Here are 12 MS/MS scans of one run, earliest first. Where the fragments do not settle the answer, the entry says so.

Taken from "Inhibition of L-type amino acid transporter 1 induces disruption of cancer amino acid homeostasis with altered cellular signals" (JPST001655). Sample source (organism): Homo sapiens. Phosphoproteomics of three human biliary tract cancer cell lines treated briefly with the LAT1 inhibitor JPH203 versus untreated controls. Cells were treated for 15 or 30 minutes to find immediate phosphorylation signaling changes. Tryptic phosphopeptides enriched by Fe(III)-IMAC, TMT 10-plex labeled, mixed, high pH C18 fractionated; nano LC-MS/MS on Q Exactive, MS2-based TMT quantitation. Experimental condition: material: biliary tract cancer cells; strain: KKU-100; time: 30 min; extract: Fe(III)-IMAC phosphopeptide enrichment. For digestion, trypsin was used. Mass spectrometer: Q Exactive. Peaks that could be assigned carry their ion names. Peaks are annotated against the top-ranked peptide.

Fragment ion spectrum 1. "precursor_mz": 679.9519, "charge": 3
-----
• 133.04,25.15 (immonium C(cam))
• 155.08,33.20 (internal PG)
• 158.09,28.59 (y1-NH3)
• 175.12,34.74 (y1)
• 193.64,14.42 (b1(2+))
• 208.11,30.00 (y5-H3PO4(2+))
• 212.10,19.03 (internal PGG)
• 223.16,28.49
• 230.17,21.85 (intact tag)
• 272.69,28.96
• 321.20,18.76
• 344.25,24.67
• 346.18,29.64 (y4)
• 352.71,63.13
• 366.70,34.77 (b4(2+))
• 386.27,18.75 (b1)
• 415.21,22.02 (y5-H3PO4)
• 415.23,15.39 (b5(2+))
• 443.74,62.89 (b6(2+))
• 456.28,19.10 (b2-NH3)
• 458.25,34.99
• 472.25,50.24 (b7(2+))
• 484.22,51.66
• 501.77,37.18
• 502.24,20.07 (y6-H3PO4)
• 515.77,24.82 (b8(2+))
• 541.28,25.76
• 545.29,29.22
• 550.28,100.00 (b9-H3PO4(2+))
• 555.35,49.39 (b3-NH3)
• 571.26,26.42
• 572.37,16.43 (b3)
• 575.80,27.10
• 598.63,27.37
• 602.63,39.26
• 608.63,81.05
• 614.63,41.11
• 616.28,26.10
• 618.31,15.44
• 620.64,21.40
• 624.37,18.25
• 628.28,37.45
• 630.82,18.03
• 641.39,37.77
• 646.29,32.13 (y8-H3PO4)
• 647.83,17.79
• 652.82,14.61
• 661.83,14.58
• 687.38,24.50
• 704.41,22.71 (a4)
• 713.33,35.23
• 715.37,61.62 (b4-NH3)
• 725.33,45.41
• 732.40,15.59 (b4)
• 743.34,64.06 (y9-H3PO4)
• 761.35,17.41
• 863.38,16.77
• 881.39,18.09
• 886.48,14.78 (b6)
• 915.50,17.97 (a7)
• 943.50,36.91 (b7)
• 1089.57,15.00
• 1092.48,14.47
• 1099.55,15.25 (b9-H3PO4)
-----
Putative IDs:
- [TMT6plex]-RSVC[Carbamidomethyl]PGGSS[Phospho]PGSSS[Phospho]GGGR - high
- [TMT6plex]-RSVC[Carbamidomethyl]PGGSS[Phospho]PGSS[Phospho]SGGGR - very low
Modified residues: a TMT 6/10/11-plex tag on the N-terminus, carbamidomethylation on C4, phosphorylation on S9 and phosphorylation on S14; Monoisotopic mass: 2036.8339 Da; Mass error: -0.0 ppm; Source protein: Ankyrin repeat domain-containing protein SOWAHC (SOWAHC, Q53LP3)

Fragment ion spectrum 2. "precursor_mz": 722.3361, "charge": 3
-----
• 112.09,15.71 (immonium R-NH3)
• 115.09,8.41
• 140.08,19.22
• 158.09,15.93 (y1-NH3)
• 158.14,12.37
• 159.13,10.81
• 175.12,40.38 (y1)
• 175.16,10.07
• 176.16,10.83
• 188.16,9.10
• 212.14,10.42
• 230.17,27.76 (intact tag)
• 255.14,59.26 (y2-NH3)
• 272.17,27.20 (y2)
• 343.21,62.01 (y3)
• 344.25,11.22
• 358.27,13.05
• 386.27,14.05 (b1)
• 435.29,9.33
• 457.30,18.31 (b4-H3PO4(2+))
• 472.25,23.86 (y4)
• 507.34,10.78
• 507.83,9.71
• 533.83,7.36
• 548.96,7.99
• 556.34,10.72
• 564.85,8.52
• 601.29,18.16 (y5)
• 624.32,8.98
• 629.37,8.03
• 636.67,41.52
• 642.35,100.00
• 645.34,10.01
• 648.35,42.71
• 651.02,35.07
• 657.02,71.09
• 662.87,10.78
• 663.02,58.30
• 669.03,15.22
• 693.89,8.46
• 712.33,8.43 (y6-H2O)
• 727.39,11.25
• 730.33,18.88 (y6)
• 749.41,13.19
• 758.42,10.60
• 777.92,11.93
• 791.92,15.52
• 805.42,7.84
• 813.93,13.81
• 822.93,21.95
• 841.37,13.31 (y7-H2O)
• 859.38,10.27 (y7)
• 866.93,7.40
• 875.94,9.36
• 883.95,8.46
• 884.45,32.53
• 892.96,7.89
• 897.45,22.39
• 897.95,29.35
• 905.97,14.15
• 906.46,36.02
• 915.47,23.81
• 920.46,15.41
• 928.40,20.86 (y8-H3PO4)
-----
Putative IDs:
- [TMT6plex]-RK[TMT6plex]TS[Phospho]QS[Phospho]EEEEAPR - moderate
- [TMT6plex]-RK[TMT6plex]T[Phospho]SQS[Phospho]EEEEAPR - very low
Source protein: [F-actin]-monooxygenase MICAL3 (MICAL3, Q7RTP6)

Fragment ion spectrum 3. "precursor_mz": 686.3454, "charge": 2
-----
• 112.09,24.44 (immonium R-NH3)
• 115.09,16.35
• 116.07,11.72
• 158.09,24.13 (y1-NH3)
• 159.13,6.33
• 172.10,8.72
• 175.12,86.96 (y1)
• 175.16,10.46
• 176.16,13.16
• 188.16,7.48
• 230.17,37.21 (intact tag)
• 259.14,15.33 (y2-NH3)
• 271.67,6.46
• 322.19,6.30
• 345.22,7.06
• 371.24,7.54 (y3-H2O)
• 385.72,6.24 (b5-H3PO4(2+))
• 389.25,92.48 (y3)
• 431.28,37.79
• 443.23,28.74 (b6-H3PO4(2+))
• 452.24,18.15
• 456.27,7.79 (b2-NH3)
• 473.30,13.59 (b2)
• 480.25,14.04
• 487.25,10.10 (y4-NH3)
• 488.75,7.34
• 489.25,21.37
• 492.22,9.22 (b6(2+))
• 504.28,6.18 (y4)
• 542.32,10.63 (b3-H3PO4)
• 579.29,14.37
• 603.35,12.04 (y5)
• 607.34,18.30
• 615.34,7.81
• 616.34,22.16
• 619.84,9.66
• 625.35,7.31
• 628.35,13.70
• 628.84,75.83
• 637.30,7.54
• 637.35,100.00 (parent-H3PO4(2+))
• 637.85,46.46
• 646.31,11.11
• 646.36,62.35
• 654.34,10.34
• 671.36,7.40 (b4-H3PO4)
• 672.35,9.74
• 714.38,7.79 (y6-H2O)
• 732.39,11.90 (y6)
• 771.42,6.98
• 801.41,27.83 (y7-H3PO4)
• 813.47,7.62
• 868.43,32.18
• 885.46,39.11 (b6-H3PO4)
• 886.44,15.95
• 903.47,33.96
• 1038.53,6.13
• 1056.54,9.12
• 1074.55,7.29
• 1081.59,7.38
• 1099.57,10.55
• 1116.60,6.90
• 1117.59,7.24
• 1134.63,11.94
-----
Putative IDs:
- [TMT6plex]-SRS[Phospho]EVDLTR - very high
Modified residues: a TMT 6/10/11-plex tag on the N-terminus and phosphorylation on S3; Monoisotopic mass: 1370.6758 Da; Mass error: +0.3 ppm; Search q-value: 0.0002; Source protein: GMP reductase 2 (GMPR2, Q9P2T1)

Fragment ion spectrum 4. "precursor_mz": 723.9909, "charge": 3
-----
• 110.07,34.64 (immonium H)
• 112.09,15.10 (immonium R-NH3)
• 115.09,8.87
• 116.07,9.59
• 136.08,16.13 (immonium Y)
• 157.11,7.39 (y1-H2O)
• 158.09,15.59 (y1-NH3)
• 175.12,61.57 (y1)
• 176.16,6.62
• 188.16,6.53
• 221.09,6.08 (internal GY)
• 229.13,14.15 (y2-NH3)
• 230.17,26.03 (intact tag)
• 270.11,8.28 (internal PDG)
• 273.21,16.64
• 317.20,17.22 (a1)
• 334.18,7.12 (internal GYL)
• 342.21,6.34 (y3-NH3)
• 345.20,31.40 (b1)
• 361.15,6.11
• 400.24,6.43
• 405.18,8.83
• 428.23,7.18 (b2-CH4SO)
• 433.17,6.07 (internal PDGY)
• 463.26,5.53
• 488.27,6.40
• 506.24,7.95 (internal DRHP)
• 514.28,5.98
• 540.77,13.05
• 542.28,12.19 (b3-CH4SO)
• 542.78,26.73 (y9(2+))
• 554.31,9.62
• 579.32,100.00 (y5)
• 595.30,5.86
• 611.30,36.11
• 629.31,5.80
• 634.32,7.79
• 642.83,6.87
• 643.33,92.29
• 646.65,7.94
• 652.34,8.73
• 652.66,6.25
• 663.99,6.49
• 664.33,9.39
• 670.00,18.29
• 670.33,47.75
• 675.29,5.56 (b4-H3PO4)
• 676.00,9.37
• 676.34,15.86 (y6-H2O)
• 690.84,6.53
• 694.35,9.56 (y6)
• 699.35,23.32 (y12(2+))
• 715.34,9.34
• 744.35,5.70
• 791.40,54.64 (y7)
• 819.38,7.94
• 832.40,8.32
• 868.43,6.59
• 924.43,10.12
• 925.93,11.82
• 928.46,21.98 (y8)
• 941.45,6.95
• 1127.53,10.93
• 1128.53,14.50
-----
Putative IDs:
- [TMT6plex]-DM[Oxidation]NS[Phospho]PTDRHPDGYLAR - very high
Modified residues: a TMT 6/10/11-plex tag on the N-terminus, oxidation on M2 and phosphorylation on S4; Monoisotopic mass: 2168.9513 Da; Mass error: -0.2 ppm; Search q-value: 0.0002; Source protein: SLIT-ROBO Rho GTPase-activating protein 1 (SRGAP1, Q7Z6B7)

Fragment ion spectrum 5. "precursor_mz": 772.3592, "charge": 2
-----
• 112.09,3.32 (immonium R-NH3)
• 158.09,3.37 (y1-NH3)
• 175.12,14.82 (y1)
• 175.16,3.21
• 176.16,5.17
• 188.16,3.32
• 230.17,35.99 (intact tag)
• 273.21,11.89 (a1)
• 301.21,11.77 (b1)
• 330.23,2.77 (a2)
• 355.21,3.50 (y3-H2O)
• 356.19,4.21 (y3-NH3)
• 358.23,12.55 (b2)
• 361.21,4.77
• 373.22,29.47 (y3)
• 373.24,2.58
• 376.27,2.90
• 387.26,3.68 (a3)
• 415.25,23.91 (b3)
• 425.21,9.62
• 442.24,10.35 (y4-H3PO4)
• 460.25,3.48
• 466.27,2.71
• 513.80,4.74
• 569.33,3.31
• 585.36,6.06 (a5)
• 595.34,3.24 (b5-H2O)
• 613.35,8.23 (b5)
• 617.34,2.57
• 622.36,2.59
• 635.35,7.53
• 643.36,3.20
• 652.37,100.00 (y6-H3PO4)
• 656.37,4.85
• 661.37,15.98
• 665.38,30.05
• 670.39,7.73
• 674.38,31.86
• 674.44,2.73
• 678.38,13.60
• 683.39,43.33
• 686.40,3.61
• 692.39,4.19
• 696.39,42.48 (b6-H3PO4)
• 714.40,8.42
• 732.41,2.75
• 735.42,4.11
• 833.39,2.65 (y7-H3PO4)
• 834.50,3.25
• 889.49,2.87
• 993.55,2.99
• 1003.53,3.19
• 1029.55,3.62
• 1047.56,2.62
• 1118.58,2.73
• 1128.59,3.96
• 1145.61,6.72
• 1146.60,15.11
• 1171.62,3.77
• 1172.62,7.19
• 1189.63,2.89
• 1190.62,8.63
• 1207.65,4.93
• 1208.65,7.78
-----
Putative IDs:
- [TMT6plex]-AGGPTT[Phospho]PLS[Phospho]PTR - very high
Modified residues: a TMT 6/10/11-plex tag on the N-terminus, phosphorylation on T6 and phosphorylation on S9; Monoisotopic mass: 1542.7047 Da; Mass error: -0.6 ppm; Source protein: Lamin-B1 (LMNB1, P20700)

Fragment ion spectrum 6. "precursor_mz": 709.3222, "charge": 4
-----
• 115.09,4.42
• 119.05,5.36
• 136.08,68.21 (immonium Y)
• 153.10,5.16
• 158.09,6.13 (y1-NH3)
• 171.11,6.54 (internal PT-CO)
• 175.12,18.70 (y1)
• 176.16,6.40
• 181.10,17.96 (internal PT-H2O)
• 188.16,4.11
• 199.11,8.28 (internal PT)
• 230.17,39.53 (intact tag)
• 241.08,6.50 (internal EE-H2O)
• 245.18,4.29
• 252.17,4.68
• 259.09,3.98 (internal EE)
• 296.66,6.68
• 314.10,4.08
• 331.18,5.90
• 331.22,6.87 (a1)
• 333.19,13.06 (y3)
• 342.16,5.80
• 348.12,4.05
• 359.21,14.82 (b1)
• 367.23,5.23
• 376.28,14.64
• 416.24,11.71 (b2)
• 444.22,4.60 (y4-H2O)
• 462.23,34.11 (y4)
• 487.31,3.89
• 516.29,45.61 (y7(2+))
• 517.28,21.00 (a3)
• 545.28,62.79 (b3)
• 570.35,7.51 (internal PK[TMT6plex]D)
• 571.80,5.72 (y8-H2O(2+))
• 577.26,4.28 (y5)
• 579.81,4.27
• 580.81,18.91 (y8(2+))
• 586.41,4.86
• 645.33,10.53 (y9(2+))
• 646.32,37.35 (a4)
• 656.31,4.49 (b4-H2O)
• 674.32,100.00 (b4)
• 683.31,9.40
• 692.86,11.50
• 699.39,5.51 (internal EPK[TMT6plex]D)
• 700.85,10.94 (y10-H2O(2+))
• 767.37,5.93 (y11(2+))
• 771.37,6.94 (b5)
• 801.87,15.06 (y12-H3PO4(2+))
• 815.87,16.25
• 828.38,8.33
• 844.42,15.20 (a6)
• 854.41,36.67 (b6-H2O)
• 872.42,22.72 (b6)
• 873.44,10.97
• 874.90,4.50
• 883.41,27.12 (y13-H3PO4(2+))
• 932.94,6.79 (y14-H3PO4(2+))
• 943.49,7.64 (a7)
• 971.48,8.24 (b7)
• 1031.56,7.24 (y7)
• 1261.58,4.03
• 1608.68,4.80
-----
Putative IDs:
- [TMT6plex]-EGEEPTVYS[Phospho]DEEEPK[TMT6plex]DESAR - very high
Modified residues: a TMT 6/10/11-plex tag on the N-terminus, phosphorylation on S9 and a TMT 6/10/11-plex tag on K15; Monoisotopic mass: 2833.2585 Da; Mass error: +0.4 ppm; Source protein: Membrane-associated progesterone receptor component 1 (PGRMC1, O00264)

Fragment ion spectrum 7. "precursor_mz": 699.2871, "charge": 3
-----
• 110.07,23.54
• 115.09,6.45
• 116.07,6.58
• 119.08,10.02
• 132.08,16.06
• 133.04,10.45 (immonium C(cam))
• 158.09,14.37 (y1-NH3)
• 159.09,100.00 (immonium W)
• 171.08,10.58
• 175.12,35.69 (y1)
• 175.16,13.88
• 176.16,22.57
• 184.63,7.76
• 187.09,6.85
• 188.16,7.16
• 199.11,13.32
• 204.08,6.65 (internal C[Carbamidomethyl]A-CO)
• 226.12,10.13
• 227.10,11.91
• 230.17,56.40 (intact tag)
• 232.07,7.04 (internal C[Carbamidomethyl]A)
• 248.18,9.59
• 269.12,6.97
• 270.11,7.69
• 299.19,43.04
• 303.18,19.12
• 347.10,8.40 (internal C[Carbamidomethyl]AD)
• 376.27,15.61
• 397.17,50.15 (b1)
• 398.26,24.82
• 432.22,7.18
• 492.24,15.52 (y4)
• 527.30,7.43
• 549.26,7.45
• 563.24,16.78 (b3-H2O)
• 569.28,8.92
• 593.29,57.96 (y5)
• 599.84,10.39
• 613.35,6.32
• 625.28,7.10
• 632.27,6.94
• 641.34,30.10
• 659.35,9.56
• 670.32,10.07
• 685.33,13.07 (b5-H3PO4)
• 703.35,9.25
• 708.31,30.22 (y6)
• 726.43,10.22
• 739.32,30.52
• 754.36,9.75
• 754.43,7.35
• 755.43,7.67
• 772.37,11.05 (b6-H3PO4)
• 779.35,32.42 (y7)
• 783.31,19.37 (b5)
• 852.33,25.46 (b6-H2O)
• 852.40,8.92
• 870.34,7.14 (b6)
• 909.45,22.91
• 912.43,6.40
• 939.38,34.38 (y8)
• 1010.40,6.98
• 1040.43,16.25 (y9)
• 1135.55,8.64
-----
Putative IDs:
- [TMT6plex]-S[Phospho]PSSDSWTC[Carbamidomethyl]ADTSTER - very high
Modified residues: a TMT 6/10/11-plex tag on the N-terminus, phosphorylation on S1 and carbamidomethylation on C9; Monoisotopic mass: 2094.8404 Da; Mass error: -0.5 ppm; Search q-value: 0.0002; Source protein: ADP-ribosylation factor GTPase-activating protein 1 (ARFGAP1, Q8N6T3)

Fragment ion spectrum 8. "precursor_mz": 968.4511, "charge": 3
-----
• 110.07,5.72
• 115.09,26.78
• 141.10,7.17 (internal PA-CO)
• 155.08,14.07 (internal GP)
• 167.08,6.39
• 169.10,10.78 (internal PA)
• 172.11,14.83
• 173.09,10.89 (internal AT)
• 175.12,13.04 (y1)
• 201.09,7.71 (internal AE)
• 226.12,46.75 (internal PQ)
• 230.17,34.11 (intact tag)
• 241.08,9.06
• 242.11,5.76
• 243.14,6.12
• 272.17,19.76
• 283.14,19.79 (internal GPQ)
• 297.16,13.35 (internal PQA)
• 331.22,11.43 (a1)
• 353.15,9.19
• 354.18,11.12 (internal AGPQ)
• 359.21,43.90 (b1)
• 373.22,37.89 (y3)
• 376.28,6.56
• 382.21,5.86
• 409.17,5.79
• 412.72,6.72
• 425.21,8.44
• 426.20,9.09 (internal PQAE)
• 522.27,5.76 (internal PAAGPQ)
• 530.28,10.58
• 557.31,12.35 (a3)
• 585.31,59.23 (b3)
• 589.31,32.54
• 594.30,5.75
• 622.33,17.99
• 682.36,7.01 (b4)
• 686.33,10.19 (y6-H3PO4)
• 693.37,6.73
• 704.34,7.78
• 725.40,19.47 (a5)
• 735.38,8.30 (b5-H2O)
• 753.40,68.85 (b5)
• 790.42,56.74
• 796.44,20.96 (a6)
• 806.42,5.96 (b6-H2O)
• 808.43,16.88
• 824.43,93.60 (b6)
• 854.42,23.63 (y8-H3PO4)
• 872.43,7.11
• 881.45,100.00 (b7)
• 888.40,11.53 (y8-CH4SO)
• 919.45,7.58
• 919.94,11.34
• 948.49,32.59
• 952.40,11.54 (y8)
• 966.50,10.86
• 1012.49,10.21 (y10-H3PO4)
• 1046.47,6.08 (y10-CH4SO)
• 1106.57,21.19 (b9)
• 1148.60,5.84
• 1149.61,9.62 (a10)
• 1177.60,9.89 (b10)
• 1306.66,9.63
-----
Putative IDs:
- [TMT6plex]-EPEPAAGPQAEESATVSAPAPM[Oxidation]S[Phospho]PTR - moderate
- [TMT6plex]-EPEPAAGPQAEESATVS[Phospho]APAPM[Oxidation]SPTR - very low
Source protein: Sodium channel modifier 1 (SCNM1, Q9BWG6)

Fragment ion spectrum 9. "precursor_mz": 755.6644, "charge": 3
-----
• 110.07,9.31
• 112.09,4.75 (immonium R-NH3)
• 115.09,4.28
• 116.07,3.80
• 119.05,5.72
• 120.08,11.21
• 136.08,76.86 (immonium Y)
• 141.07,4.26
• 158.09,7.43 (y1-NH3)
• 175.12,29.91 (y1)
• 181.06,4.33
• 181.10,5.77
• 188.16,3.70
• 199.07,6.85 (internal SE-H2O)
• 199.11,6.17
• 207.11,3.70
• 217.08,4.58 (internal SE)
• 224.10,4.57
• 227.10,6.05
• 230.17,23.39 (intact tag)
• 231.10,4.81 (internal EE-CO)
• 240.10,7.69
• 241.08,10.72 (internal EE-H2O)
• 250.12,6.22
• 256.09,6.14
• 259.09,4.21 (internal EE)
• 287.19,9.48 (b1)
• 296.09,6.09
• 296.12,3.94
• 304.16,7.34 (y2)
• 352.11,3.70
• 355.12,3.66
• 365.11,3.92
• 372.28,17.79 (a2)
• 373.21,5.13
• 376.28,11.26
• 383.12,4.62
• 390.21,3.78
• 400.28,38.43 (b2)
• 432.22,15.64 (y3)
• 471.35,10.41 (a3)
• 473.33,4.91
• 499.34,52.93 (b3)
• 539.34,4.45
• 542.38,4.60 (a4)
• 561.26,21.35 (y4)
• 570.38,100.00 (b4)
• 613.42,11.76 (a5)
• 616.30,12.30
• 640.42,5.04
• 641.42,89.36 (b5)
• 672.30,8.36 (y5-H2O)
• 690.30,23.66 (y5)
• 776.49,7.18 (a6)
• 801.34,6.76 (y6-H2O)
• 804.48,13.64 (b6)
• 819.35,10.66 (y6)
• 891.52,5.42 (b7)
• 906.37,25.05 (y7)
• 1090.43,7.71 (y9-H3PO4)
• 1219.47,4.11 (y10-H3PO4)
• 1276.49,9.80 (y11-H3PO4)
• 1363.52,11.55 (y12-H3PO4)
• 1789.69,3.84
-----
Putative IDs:
- [TMT6plex]-GLVAAYSGES[Phospho]DSEEEQER - very high
Modified residues: a TMT 6/10/11-plex tag on the N-terminus and phosphorylation on S10; Monoisotopic mass: 2263.9685 Da; Mass error: +1.3 ppm; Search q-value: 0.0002; Source protein: RNA-binding protein 10 (RBM10, P98175)

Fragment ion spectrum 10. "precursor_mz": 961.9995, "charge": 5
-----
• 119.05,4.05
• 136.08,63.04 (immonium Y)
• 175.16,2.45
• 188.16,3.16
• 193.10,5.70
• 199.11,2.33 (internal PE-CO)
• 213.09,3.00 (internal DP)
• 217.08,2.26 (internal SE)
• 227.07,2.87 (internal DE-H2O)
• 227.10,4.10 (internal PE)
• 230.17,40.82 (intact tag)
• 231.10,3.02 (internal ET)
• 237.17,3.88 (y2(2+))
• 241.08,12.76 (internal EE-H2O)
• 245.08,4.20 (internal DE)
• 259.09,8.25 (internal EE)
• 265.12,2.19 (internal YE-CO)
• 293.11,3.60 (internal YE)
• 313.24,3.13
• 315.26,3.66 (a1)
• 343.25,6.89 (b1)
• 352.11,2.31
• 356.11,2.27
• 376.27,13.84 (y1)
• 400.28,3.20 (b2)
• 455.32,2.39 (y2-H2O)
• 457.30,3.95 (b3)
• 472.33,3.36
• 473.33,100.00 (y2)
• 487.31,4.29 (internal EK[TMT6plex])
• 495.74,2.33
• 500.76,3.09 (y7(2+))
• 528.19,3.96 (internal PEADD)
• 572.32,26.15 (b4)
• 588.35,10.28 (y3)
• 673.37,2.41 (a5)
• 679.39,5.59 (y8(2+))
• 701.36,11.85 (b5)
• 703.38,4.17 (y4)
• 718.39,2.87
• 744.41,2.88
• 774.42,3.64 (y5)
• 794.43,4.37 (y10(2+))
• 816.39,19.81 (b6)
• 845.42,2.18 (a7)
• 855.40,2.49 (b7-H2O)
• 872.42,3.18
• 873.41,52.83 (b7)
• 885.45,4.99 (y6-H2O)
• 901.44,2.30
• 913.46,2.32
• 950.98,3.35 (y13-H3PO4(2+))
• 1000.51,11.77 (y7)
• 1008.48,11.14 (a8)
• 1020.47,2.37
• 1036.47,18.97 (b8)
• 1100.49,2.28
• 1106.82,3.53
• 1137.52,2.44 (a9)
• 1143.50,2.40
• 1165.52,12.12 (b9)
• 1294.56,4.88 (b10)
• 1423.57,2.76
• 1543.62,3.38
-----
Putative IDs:
- [TMT6plex]-LGGDEDGYEEEEDENS[Phospho]RQSEDDDS[Phospho]ETEK[TMT6plex]PEADDPK[TMT6plex] - low
- [TMT6plex]-LGGDEDGYEEEEDENSRQS[Phospho]EDDDS[Phospho]ETEK[TMT6plex]PEADDPK[TMT6plex] - low
Source protein: SAP30-binding protein (SAP30BP, Q9UHR5)

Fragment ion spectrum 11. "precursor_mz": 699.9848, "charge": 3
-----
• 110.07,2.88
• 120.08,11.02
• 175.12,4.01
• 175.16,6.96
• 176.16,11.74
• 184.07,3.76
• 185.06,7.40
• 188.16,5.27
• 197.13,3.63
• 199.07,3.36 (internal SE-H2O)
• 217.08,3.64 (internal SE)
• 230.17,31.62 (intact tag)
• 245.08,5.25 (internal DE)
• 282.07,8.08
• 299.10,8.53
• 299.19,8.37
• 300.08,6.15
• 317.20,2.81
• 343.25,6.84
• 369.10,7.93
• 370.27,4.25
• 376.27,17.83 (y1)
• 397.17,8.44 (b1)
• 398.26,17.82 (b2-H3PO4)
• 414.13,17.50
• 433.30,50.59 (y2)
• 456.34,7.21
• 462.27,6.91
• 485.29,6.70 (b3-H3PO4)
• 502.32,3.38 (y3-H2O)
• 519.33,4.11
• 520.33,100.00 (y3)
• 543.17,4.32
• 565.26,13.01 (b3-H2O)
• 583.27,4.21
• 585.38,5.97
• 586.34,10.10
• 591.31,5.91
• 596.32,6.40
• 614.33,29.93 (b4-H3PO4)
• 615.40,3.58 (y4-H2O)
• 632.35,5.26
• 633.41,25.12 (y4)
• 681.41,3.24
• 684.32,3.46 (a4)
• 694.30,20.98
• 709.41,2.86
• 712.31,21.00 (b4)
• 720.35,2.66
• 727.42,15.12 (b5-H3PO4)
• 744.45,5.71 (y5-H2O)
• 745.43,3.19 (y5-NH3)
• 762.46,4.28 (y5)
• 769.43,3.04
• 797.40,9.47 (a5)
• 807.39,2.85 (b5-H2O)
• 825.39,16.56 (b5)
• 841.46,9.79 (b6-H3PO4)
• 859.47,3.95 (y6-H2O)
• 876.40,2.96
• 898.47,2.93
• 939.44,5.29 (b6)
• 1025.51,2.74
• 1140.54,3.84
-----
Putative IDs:
- [TMT6plex]-S[Phospho]VSEINS[Phospho]DDELSGK[TMT6plex] - very high
Modified residues: a TMT 6/10/11-plex tag on the N-terminus, phosphorylation on S1, phosphorylation on S7 and a TMT 6/10/11-plex tag on K14; Monoisotopic mass: 2096.9322 Da; Mass error: +0.2 ppm; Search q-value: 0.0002; Source protein: TATA element modulatory factor (TMF1, P82094)

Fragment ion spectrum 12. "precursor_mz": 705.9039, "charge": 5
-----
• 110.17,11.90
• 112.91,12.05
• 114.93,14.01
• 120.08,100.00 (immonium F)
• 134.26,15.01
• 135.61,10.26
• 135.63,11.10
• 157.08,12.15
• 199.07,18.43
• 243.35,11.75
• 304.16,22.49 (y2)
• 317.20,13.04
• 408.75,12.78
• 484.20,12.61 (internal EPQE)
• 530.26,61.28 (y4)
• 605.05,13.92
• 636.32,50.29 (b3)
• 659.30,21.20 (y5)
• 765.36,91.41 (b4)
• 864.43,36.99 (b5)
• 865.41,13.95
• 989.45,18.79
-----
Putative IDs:
- [TMT6plex]-YQDEVFGGFVTEPQEES[Phospho]EEEVEEPEER - very low
- [TMT6plex]-YQDEVFGGFVT[Phospho]EPQEESEEEVEEPEER - very low